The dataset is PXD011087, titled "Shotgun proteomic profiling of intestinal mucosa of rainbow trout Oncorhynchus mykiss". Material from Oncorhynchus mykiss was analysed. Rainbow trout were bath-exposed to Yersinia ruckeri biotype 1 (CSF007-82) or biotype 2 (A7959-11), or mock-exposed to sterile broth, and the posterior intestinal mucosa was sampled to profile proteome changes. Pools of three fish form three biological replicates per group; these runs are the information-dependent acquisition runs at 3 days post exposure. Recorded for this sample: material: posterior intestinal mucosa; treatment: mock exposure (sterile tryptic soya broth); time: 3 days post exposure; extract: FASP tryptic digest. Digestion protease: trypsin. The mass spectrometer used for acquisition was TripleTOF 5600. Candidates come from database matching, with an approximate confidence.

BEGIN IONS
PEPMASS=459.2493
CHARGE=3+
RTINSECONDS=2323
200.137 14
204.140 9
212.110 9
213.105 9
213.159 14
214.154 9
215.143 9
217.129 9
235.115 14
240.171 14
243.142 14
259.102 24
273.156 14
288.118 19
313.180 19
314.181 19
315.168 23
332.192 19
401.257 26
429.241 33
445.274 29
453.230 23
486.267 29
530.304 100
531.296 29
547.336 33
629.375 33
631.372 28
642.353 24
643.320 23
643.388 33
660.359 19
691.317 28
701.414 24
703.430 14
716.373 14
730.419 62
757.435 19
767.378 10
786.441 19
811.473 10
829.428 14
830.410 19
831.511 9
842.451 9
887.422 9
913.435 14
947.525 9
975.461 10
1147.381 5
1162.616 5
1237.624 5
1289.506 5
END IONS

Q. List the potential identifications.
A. KGSGVTWNTLQGK, probability 99%

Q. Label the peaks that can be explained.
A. 273.156 b3, 314.181 y3-H2O, 315.168 y3-NH3, 332.192 y3, 429.241 b5, 445.274 y4, 642.353 y6-H2O, 660.359 y6, 716.373 b7, 829.428 y7-NH3, 830.410 b8, 913.435 b9-H2O